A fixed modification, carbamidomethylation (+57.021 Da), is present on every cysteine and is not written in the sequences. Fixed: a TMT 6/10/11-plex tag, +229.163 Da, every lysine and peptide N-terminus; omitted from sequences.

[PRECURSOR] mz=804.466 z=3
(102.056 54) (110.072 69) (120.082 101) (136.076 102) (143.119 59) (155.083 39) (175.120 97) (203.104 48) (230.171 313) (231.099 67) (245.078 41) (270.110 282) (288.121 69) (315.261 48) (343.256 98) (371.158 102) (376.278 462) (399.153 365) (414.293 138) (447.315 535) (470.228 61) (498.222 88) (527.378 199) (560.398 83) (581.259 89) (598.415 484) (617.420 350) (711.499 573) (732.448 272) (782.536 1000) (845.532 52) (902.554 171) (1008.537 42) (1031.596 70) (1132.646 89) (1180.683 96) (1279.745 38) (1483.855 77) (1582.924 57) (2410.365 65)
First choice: IALALAPGDEVTEGLDGLAK (confidence 0.99)
Theoretical neutral mass: 2410.3725 Da
Matched intensity: 87%
Bond coverage: 16 of 19
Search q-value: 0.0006
Protein: Probable fructose-bisphosphate aldolase class 1 (fbaB, Q0K4J5)
Species: Cupriavidus necator
Precursor neutral mass: 2410.376 Da
Assigned peaks:
* 102.056 = imm(E)
* 155.083 = internal PG
* 203.104 = internal TE-CO
* 230.171 = intact tag
* 231.099 = internal TE
* 245.078 = internal DE
* 270.110 = internal PGD
* 288.121 = internal TEG
* 315.261 = a1
* 343.256 = b1
* 376.278 = y1
* 399.153 = internal PGDE
* 414.293 = b2
* 447.315 = y2
* 498.222 = internal PGDEV
* 527.378 = b3
* 560.398 = y3
* 598.415 = b4
* 617.420 = y4
* 711.499 = b5
* 732.448 = y5
* 782.536 = b6
* 845.532 = y6
* 902.554 = y7
* 1031.596 = y8
* 1132.646 = y9
* 1180.683 = b10
* 1279.745 = b11

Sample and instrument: Sample origin: Cupriavidus necator H16. Sample conditions: strain: H16; material: cells. For digestion, trypsin was used. Recorded on Q Exactive. The peak lists were processed by MaxQuant, which moves fragments of known charge to their 1+ m/z.